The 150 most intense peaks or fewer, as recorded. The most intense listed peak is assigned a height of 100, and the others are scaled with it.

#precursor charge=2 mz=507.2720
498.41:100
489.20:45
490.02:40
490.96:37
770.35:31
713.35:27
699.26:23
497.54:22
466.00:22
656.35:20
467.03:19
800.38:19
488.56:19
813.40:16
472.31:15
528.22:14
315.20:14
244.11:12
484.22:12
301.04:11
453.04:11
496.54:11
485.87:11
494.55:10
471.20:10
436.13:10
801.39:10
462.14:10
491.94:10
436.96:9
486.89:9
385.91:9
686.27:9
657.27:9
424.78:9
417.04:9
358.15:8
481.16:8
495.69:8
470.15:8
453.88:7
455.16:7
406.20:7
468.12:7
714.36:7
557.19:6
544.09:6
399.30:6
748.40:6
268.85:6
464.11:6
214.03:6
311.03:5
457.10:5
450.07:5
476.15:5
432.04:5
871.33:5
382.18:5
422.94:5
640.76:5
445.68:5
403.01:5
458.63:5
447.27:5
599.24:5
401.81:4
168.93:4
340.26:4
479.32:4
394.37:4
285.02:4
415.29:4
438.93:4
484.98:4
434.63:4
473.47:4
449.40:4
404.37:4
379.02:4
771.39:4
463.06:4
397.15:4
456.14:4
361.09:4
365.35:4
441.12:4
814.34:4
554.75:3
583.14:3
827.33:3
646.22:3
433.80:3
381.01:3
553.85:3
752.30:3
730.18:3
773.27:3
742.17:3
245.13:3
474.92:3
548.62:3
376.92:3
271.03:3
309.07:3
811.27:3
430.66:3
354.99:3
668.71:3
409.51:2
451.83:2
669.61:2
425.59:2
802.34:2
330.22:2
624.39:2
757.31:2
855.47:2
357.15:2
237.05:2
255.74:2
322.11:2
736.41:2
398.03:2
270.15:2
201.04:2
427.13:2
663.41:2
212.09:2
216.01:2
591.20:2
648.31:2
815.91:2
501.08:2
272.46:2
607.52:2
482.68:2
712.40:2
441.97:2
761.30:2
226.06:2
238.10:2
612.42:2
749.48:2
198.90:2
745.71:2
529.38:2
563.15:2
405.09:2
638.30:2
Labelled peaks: 244.11 y2 +PK, 315.20 y3 +A, 528.22 y6 +AAA, 656.35 y8 +GA, 713.35 y9 +G, 800.38 y10 +S, 214.03 b3 +AAA, 301.04 b4 +S, 358.15 b5 +G, 557.19 b8 +GAA, 699.26 b10 +AA, 770.35 b11 +A, 397.15 b6-18, 752.30 b11-18, 498.41 p-18(2+), 529.38 y6+i, 657.27 y8+i, 714.36 y9+i, 771.39 b11+i, 801.39 y10+i
Potential peptides:
#1 AAASGGAAAAAPK (0.99)
Modified residues: none
Explained intensity: 30%
Bond coverage: 7 of 12
Observed mass: 1012.529 Da
Residues the ladder does not order: G6-A7, P12-K13

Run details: The digesting enzyme was trypsin. Fragmentation by CID. Fragment masses are of low resolution, good to about 0.5 m/z.